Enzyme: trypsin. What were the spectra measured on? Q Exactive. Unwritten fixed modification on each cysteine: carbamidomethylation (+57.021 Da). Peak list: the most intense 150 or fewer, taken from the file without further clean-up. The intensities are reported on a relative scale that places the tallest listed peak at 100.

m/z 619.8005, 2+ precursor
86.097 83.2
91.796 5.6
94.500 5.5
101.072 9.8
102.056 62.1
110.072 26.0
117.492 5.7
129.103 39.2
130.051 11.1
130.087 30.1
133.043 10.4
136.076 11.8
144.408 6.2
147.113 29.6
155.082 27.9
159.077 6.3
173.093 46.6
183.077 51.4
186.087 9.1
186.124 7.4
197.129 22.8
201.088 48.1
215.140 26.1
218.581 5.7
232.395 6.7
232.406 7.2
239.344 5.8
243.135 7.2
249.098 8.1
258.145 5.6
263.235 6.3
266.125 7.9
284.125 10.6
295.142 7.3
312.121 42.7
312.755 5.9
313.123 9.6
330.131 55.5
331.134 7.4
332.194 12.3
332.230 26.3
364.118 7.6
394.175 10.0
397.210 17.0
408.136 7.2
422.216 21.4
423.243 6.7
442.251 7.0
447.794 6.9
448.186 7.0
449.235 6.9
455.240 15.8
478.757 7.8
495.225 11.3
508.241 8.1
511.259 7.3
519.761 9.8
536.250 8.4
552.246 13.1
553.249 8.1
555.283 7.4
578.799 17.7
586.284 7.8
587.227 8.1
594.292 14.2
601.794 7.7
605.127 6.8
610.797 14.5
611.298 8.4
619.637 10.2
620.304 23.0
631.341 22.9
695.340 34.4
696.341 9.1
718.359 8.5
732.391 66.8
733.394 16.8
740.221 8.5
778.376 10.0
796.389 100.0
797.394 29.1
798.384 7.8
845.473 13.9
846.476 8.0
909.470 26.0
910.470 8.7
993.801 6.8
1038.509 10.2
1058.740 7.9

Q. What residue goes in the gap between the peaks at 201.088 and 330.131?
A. Difference 129.043, in line with glutamate (E) (residue mass 129.043).

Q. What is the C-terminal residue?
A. It is lysine (K).

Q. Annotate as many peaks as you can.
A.
147.113: y1
332.230: y3
594.292: y5
695.340: y6
796.389: y7
909.470: y8
455.240: y8²⁺
1038.509: y9
519.761: y9²⁺
555.283: y10²⁺
201.088: b2
330.131: b3
129.103: y1-H2O
130.087: y1-NH3
631.341: y6-CH4SO
732.391: y7-CH4SO
778.376: y7-H2O
845.473: y8-CH4SO
423.243: y8-CH4SO²⁺
183.077: b2-H2O
312.121: b3-H2O
102.056: a1
173.093: a2
610.797: parent-H2O²⁺
186.124: int(GK)
197.129: int(IT-H2O)
215.140: int(IT)
243.135: int(EI)
364.118: int(TM(ox)D)
448.186: int(M(ox)DGK)
86.097: immonium L/I
313.123: b3-H2O+i
331.134: b3+i
611.298: parent-H2O²⁺+i
696.341: y6+i
733.394: y7-CH4SO+i
797.394: y7+i
846.476: y8-CH4SO+i
910.470: y8+i

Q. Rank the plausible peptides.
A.
#1 EAEITTM(ox)DGKK [near certain, 99%]

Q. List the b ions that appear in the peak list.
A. b2 and b3.

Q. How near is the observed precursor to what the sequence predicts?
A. Theoretical m/z 619.8003; mass error +0.3 ppm.